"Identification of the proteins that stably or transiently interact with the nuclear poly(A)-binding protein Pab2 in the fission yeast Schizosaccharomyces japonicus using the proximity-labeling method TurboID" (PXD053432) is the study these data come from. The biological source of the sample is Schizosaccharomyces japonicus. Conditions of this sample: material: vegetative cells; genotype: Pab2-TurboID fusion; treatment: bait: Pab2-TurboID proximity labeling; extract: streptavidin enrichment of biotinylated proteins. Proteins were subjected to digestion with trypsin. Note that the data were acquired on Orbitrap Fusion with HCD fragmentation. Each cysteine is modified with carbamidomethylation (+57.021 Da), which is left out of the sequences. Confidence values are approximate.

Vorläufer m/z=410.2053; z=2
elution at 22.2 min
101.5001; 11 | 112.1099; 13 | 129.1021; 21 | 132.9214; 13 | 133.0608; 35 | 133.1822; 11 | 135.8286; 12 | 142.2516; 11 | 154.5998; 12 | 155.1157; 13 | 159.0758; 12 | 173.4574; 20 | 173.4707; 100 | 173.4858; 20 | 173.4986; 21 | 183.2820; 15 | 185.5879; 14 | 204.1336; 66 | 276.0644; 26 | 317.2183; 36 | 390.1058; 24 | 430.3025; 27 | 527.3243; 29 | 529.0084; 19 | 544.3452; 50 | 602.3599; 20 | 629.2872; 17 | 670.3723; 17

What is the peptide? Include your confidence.
1. DCNLLGK: 0.98

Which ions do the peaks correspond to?
m/z 204.13: y2
m/z 544.35: y5
m/z 317.22: y3
m/z 430.30: y4
m/z 276.06: b2
m/z 390.11: b3
m/z 129.10: y1-H2O

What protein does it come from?
Heat shock protein S (SJAG_04055, B6K5S9), residues 450 to 456 (other genes whose proteins hold it: 1).

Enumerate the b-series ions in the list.
b2 and b3.

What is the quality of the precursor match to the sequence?
Error +0.5 ppm vs. calculated m/z 410.2051.

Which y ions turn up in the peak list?
y2, y3, y4 and y5.